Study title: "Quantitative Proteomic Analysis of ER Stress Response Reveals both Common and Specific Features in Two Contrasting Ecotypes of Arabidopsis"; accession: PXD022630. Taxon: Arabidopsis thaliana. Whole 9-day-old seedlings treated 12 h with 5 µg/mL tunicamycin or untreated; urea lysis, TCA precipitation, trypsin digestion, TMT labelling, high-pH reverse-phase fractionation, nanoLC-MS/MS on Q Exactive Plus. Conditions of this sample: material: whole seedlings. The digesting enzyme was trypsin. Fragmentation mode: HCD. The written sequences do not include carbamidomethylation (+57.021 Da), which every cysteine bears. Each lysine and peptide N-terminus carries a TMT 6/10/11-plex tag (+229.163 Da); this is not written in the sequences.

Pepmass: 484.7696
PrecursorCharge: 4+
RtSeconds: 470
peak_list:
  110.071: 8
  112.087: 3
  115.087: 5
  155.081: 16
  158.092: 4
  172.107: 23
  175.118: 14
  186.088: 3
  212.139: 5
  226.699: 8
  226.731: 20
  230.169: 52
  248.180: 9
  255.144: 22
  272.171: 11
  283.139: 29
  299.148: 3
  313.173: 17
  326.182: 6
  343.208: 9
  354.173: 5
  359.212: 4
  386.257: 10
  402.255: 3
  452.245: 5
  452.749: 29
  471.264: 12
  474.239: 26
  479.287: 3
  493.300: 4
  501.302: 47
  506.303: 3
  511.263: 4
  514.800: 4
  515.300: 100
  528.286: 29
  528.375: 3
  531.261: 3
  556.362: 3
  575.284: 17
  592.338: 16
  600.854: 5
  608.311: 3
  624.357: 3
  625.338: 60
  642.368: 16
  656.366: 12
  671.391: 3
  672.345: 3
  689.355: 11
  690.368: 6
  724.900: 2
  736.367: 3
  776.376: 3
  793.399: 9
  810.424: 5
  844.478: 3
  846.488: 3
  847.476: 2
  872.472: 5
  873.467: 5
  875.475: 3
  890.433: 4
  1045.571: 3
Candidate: EDTPKPGQPGQAPR - 99%
PTMs: only the fixed ones; Calculated monoisotopic mass: 1935.0580 Da; Precursor error: -4.5 ppm; Matched intensity: 69%; Bond coverage: 13 of 13; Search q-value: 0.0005; Observed mass: 1935.049 Da
Peaks accounted for: 515.300: b5^2, 625.338: y6, 230.169: cleaved tag, 528.286: y5, 283.139: internal PGQ, 474.239: b2, 172.107: y3^2, 255.144: y2-NH3, 575.284: b3, 313.173: y6^2, 592.338: b7^2, 155.081: internal PG, 175.118: y1, 471.264: y4, 656.366: b8^2, 272.171: y2, 343.208: y3, 793.399: y8-NH3, 326.182: y3-NH3, 354.173: internal PGQA, 810.424: y8, 872.472: b13-H2O^2, 511.263: y5-NH3, 359.212: b1, 158.092: y1-NH3, 736.367: y7-NH3, 608.311: y6-NH3, 186.088: internal GQ, 556.362: internal TPK, 671.391: internal DTPK, 112.087: imm(R-NH3), 624.357: y10-NH3^2, 672.345: b4